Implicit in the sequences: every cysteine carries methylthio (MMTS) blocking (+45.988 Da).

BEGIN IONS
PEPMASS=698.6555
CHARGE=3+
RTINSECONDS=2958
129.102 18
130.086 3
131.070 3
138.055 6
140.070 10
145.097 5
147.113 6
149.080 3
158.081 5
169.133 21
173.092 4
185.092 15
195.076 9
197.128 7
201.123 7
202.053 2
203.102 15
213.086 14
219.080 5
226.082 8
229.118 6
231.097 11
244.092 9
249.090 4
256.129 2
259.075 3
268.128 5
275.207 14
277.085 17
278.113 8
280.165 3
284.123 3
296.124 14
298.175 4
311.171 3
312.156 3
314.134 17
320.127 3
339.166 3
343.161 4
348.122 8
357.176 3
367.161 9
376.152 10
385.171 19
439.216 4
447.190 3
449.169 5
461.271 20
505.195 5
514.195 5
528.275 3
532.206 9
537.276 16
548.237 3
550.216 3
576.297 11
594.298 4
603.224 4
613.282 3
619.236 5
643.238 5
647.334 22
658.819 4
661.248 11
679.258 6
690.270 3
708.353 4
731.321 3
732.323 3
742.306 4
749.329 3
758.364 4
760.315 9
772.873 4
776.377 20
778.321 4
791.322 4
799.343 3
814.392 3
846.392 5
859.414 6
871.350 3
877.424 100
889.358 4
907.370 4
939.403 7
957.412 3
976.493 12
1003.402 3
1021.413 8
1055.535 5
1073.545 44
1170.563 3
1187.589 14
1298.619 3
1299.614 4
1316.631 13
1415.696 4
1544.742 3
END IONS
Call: ETTAM(+15.99)EVENPVTEADGEKK (confidence 0.99)
Elemental formula: C85H140N22O37S | Calculated mass: 2092.9470 Da | Precursor error: -1.1 ppm | Share of listed intensity explained: 81% | Cleavages seen: 15 of 18 | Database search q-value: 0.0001 | Source protein: Nucleolar protein 56 (AXG93_2415s1090, A0A176VUP9) | Protein positions: 506-524 | Species: Marchantia polymorpha | Precursor neutral mass: 2092.945 Da | Order not fixed by the main ion series: E1-T2, T3-A4, G16-E17
Annotated peaks: y1-H2O 129.10 | y1-NH3 130.09 | internal TA-CO 145.10 | y1 147.11 | internal PV-CO 169.13 | internal TA 173.09 | internal PV 197.13 | internal VT 201.12 | a2 203.10 | b2-H2O 213.09 | internal AM(+15.99) 219.08 | internal EN-H2O 226.08 | internal EV 229.12 | b2 231.10 | internal EN 244.09 | internal M(+15.99)E-CO 249.09 | internal M(+15.99)E-H2O 259.08 | y2 275.21 | internal M(+15.99)E 277.09 | internal PVT-H2O 280.17 | internal PVT 298.18 | internal NPV 311.17 | b3-H2O 314.13 | internal TAM(+15.99) 320.13 | internal VEN 343.16 | internal AM(+15.99)E 348.12 | internal M(+15.99)EV 376.15 | b4-H2O 385.17 | y8++ 439.22 | internal AM(+15.99)EV 447.19 | internal TAM(+15.99)E 449.17 | y4 461.27 | internal M(+15.99)EVE 505.20 | y10-H2O++ 528.28 | b5-H2O 532.21 | y10++ 537.28 | b5 550.22 | y5 576.30 | y11++ 594.30 | internal PVTEAD 613.28 | y6 647.33 | y12++ 658.82 | b6-H2O 661.25 | b6 679.26 | y13++ 708.35 | y7-H2O 758.36 | b7-H2O 760.32 | y14++ 772.87 | y7 776.38 | b7 778.32 | y15-CH4SO++ 814.39 | y15++ 846.39 | y8-H2O 859.41 | y8 877.42 | b8-H2O 889.36 | b8 907.37 | b9-CH4SO 957.41 | y9 976.49 | b9-H2O 1003.40 | b9 1021.41 | y10-H2O 1055.54 | y10 1073.55 | y11-NH3 1170.56 | y11 1187.59 | y12-H2O 1298.62 | y12-NH3 1299.61 | y12 1316.63 | y13 1415.70 | y14 1544.74

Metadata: Species sampled: Marchantia polymorpha. The peptides come from proteins digested with trypsin. Instrument = Orbitrap Exploris 480; fragmentation = HCD.